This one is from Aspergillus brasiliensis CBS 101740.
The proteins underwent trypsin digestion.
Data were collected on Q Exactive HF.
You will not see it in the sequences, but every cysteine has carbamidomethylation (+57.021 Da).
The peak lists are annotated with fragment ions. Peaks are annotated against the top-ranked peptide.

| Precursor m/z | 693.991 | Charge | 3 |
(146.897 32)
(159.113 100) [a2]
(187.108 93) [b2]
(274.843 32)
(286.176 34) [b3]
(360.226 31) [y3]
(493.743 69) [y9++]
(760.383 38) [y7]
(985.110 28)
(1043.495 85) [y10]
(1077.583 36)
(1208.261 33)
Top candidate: SVVFTEDCVGPEAEEAVNK
Reliability: 90%
Calculated mass: 2078.9467 Da
Intensity explained: 74%
Backbone bonds with an ion: 6 of 18
Measured neutral mass: 2078.951 Da
Residues the ladder does not order: S1-V2, F4-V9, P11-E12, A13-A16, V17-K19